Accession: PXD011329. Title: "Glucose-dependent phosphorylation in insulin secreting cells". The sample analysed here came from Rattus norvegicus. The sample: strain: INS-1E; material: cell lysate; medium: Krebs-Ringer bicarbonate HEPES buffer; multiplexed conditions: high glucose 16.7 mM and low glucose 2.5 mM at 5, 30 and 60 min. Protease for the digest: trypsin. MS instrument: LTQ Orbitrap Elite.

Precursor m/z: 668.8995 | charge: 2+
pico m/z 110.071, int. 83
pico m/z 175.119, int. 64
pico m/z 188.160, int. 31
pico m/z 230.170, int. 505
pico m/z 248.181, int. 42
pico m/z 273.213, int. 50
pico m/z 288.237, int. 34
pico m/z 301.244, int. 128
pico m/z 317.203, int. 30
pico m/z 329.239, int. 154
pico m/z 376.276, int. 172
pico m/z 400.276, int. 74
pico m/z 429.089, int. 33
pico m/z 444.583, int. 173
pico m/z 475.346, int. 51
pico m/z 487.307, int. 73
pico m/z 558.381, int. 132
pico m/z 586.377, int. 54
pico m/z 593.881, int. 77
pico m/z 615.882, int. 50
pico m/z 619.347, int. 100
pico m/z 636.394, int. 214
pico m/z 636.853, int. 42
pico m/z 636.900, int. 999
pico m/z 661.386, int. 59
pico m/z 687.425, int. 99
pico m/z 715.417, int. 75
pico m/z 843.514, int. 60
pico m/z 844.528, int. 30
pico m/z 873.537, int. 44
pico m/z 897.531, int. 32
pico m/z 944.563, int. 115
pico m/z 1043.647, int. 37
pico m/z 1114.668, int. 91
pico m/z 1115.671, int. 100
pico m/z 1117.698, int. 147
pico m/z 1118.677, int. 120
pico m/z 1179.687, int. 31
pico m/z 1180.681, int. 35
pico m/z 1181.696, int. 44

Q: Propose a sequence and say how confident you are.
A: [+229.1629]-VASVEM[+15.9949]VK[+229.1629] (confidence 99%)

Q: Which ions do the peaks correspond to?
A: y1 at 376.276, y2 at 475.346, b1 at 329.239, b2 at 400.276, b3 at 487.307, b4 at 586.377, b5 at 715.417, y7-CH4SO at 944.563, a1 at 301.244, a4 at 558.381, a5 at 687.425, precursor-CH4SO 2+ at 636.900, cleaved tag at 230.170

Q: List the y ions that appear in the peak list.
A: y1 and y2.

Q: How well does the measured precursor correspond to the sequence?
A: The m/z calculates to 668.8992, so the error is +0.5 ppm.